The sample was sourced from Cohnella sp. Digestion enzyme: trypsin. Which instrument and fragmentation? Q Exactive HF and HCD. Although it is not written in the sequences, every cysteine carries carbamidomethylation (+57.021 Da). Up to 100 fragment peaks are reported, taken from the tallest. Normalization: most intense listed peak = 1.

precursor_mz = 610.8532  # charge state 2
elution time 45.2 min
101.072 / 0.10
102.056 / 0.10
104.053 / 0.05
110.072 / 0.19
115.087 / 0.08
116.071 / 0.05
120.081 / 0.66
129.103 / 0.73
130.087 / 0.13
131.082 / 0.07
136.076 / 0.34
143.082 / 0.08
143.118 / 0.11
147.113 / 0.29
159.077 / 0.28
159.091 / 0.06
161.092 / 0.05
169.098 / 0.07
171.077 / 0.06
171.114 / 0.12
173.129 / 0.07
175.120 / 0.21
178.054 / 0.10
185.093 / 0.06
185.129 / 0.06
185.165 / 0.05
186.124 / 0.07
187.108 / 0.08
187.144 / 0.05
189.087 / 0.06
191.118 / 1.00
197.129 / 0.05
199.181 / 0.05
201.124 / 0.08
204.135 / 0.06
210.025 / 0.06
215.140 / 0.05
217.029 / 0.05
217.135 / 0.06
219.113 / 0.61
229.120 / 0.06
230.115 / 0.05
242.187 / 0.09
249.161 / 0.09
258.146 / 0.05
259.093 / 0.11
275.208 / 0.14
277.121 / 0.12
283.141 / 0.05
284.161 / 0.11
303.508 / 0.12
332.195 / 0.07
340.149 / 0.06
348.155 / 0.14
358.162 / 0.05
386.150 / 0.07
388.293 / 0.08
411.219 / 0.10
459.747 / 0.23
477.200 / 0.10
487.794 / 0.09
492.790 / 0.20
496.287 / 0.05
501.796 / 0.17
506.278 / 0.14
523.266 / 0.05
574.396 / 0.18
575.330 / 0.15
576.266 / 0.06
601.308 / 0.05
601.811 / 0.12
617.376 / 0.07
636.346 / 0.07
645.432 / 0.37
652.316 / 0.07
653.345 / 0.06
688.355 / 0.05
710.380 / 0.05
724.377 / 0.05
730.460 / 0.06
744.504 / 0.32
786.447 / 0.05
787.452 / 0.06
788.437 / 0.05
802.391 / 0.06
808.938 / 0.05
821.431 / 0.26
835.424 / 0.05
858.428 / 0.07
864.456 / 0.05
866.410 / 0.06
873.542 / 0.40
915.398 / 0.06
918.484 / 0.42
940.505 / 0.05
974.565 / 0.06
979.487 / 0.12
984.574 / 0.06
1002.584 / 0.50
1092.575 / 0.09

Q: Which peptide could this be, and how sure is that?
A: AFEEVASVLKK - 0.99

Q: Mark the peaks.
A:
mz,ion
102.056,immonium E
120.081,immonium F
129.103,y1-18
130.087,y1-17
131.082,int(AS-28)
143.118,int(VA-28)
147.113,y1
159.077,int(AS)
169.098,int(SV-18)
171.114,int(VA)
187.108,int(SV)
191.118,a2
201.124,int(EV-28)
219.113,b2
229.120,int(EV)
242.187,int(LK)
258.146,int(VAS)
259.093,int(EE)
275.208,y2
277.121,int(FE)
340.149,int(EEV-18)
348.155,b3
358.162,int(EEV)
388.293,y3
477.200,b4
492.790,y9-18(2+)
501.796,y9(2+)
574.396,y5
575.330,y10(2+)
576.266,b5
645.432,y6
744.504,y7
873.542,y8
984.574,y9-18
1002.584,y9

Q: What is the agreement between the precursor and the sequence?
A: That is an error of +8.7 ppm, since the calculated m/z is 610.8479.